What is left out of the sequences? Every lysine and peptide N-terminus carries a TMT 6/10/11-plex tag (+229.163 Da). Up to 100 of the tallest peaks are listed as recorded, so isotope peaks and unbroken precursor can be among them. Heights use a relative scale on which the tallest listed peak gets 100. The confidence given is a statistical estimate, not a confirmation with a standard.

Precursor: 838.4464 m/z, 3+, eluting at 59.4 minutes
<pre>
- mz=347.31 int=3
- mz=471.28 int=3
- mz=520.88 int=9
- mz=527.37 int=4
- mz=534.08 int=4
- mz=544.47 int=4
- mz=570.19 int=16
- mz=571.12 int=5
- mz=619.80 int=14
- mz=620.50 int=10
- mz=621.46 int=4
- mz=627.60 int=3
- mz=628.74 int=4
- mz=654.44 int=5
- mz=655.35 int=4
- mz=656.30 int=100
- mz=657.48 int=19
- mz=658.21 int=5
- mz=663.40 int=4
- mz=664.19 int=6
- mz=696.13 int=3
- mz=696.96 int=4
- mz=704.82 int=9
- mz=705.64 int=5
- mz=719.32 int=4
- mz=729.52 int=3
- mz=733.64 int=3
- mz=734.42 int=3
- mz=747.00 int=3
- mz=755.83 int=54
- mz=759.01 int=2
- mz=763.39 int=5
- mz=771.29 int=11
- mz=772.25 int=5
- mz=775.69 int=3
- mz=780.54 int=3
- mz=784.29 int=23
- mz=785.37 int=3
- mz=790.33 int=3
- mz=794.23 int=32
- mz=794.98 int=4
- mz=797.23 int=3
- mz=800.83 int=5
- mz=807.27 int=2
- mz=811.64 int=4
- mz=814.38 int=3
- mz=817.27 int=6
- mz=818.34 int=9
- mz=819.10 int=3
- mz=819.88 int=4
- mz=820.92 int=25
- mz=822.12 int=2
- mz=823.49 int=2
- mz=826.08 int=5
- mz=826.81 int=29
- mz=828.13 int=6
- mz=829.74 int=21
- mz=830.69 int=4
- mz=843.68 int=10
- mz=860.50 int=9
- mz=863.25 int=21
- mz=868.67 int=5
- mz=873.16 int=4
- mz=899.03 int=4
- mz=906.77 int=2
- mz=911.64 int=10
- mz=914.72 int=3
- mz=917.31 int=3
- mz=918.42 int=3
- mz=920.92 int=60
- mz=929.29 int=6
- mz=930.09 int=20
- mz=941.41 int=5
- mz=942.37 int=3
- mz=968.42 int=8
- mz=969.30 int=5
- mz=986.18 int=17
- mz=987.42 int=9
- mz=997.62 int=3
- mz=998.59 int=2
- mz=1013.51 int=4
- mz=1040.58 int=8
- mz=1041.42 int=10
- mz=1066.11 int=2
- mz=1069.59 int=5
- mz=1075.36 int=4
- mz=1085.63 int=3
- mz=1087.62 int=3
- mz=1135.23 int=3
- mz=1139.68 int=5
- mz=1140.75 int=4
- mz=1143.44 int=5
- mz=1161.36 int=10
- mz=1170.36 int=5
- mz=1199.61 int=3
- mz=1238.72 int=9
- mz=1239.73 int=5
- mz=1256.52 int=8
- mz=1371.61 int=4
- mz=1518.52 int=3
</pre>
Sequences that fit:
1. TETAPLVVVVSTTGTGDPPDTAR	0.99
Modified residues: only the fixed ones | Formula: C105[13C]4H182N27[15N]O39 | Precursor error: -2.0 ppm | Share of listed intensity explained: 44% | Bonds covered: 9 of 22 | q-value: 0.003 | Source protein: Methionine synthase reductase (MTRR, Q9UBK8) | Organism: Homo sapiens | Residues the ladder does not order: T1-V8, S11-T13, P18-D20, T21-R23
Peak identities: 347.31 is y3; 520.88 is b8++; 619.80 is b10++; 656.30 is y6; 657.48 is y6 iso1; 704.82 is b12-H2O++; 755.83 is b13-H2O++; 771.29 is y7; 772.25 is y7 iso1; 843.68 is b15++; 863.25 is b16-H2O++; 920.92 is b17-H2O++; 929.29 is y9; 986.18 is y10; 1040.58 is b8; 1139.68 is b9; 1140.75 is b9 iso1; 1161.36 is b22-H2O++; 1238.72 is b10; 1239.73 is b10 iso1

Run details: Organism of origin: Homo sapiens. The digestion used trypsin. Spectra from LTQ Orbitrap, fragmentation method CID. MS2 resolution: low (0.5 m/z tolerance).